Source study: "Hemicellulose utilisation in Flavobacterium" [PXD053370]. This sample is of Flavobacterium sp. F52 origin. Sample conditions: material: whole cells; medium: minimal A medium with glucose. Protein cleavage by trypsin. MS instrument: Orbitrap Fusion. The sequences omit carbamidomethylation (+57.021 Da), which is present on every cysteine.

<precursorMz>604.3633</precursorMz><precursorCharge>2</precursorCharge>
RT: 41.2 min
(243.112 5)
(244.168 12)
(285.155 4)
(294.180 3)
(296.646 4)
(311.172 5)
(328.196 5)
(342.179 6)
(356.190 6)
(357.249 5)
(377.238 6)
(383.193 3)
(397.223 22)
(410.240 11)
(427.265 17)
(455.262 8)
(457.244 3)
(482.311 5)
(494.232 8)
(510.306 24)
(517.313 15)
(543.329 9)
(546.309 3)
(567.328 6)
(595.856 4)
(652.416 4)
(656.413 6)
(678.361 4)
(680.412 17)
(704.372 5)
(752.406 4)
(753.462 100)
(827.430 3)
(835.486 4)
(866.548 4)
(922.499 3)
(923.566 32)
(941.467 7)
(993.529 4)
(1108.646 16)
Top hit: VGQGLPLWLPK
Confidence: 0.99
Mods: none | Chemical formula: C59H94N14O13 | Theoretical neutral mass: 1206.7125 Da | Precursor error: -0.4 ppm | Cleavages seen: 8 of 10 | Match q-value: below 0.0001 | Order not fixed by the main ion series: G2-Q3, P10-K11
Ions assigned:
244.17: y2
285.16: b3
342.18: b4
356.19: int GQGL
357.25: y3
377.24: y6++
397.22: int PLW
427.27: a5
455.26: b5
510.31: int LPLW
543.33: y4
546.31: y10-NH3++
595.86: precursor-NH3++
656.41: y5
753.46: y6
866.55: y7
923.57: y8
1108.65: y10